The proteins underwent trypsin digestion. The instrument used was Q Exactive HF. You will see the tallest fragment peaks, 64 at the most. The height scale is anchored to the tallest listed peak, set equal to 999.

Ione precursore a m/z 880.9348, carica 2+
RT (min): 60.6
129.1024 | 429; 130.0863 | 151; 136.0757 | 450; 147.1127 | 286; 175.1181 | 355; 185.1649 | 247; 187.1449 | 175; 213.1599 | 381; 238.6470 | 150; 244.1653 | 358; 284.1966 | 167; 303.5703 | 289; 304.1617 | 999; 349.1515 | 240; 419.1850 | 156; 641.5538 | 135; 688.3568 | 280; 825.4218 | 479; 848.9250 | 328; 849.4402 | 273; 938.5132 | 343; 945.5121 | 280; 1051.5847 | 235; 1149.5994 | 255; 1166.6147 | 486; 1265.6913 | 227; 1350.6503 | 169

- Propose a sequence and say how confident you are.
  AYNM[+15.9949]VDIIHAVVDER
Confidence in the match: 99%

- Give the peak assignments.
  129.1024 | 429 [?]; 130.0863 | 151 [?]; 136.0757 | 450 [Y immonium]; 147.1127 | 286 [?]; 175.1181 | 355 [y1]; 185.1649 | 247 [?]; 187.1449 | 175 [?]; 213.1599 | 381 [?]; 238.6470 | 150 [?]; 244.1653 | 358 [?]; 284.1966 | 167 [?]; 303.5703 | 289 [?]; 304.1617 | 999 [y2]; 349.1515 | 240 [b3]; 419.1850 | 156 [y3]; 641.5538 | 135 [?]; 688.3568 | 280 [y6]; 825.4218 | 479 [y7]; 848.9250 | 328 [?]; 849.4402 | 273 [?]; 938.5132 | 343 [y8]; 945.5121 | 280 [?]; 1051.5847 | 235 [y9]; 1149.5994 | 255 [y10-NH3]; 1166.6147 | 486 [y10]; 1265.6913 | 227 [y11]; 1350.6503 | 169 [?]

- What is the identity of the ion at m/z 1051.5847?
  m/z 1051.5847: y9, the last 9 residues (IIHAVVDER), charge 1+.

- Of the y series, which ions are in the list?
  y1, y2, y3, y6, y7, y8, y9, y10 and y11.